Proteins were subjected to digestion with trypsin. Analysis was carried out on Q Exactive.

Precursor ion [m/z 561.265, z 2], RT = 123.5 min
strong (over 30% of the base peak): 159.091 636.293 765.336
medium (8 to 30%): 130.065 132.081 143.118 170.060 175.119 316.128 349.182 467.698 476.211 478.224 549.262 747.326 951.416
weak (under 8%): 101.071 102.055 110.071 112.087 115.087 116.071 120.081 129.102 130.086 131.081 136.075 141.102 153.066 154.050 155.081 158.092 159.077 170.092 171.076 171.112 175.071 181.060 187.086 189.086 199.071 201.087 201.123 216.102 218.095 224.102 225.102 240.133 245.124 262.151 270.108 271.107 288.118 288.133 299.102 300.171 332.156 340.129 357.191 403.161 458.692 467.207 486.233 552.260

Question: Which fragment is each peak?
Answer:
| m/z | ion |
|---|---|
| 102.055 | imm. E |
| 112.087 | imm. R-NH3 |
| 131.081 | SA-CO internal |
| 143.118 | a_2 |
| 158.092 | y_1-NH3 |
| 159.077 | SA internal |
| 159.091 | imm. W |
| 171.112 | b_2 |
| 175.071 | SS internal |
| 175.119 | y_1 |
| 201.087 | AE internal |
| 245.124 | y_2-NH3 |
| 262.151 | y_2 |
| 270.108 | ESA-H2O internal |
| 288.118 | ESA internal |
| 288.133 | WE-CO internal |
| 300.171 | LW internal |
| 316.128 | WE internal |
| 332.156 | y_3-NH3 |
| 349.182 | y_3 |
| 357.191 | b_3 |
| 403.161 | WES internal |
| 467.207 | y_8-H2O(2+) |
| 467.698 | y_8-NH3(2+) |
| 476.211 | y_8(2+) |
| 478.224 | y_4 |
| 486.233 | b_4 |
| 549.262 | y_5 |
| 552.260 | parent-H2O(2+) |
| 636.293 | y_6 |
| 747.326 | y_7-H2O |
| 765.336 | y_7 |
| 951.416 | y_8 |

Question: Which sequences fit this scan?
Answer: GLWESAESSR
Confidence: 99%